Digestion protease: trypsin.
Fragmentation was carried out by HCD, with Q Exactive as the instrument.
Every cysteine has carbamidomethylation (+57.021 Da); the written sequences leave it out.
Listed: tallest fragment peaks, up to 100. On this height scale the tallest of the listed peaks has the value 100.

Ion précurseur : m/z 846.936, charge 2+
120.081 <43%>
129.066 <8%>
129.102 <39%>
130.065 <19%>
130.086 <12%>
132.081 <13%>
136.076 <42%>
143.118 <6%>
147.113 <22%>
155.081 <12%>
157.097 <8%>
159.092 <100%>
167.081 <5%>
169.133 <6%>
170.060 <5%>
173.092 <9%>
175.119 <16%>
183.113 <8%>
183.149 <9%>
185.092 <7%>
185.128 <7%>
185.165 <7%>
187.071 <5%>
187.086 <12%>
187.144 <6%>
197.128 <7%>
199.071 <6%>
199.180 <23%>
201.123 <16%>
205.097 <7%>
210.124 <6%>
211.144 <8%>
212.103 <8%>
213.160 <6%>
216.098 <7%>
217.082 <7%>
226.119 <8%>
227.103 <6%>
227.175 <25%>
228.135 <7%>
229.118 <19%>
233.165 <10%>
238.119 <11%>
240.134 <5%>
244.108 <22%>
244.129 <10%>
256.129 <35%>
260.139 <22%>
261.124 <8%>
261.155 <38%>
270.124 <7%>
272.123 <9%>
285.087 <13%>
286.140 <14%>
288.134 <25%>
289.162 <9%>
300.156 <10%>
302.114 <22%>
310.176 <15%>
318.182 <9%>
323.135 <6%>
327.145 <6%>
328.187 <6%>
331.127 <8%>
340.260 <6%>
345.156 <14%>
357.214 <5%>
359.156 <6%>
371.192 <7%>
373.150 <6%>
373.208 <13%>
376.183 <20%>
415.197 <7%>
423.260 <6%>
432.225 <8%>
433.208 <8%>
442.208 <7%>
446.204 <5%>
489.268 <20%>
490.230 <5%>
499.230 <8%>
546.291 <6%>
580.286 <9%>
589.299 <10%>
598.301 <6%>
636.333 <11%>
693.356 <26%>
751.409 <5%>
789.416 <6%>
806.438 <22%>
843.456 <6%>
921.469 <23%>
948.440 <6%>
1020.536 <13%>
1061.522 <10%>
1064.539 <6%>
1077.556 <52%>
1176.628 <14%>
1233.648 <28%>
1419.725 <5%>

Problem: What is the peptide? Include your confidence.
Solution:
* ATTWGVGVDLGFLDNK | near certain

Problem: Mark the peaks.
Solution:
  147.113 y1
  261.155 y2
  376.183 y3
  489.268 y4
  636.333 y5
  693.356 y6
  806.438 y7
  921.469 y8
  1020.536 y9
  1077.556 y10
  1176.628 y11
  1233.648 y12
  1419.725 y13
  173.092 b2
  129.102 y1-H2O
  130.086 y1-NH3
  244.129 y2-NH3
  359.156 y3-NH3
  789.416 y7-NH3
  155.081 b2-H2O
  256.129 b3-H2O
  442.208 b4-H2O
  499.230 b5-H2O
  598.301 b6-H2O
  157.097 internal-GV
  201.123 internal-DL-CO
  205.097 internal-GF
  229.118 internal-DL
  244.108 internal-WG
  260.139 internal-TW-CO
  270.124 internal-TW-H2O
  272.123 internal-GVD
  286.140 internal-DLG
  288.134 internal-TW
  318.182 internal-LGF
  327.145 internal-TWG-H2O
  328.187 internal-VDL
  345.156 internal-TWG
  371.192 internal-VGVD
  433.208 internal-DLGF
  446.204 internal-TTWG
  490.230 internal-FLDN
  120.081 F immonium
  159.092 W immonium

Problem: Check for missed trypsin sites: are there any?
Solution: Count: 0.

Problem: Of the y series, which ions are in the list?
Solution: y1, y2, y3, y4, y5, y6, y7, y8, y9, y10, y11, y12 and y13.

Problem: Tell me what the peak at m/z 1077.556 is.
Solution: The peak at m/z 1077.556 is the ion y10, which here means the last 10 residues (GVDLGFLDNK), charge 1+.

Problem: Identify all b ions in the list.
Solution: b2.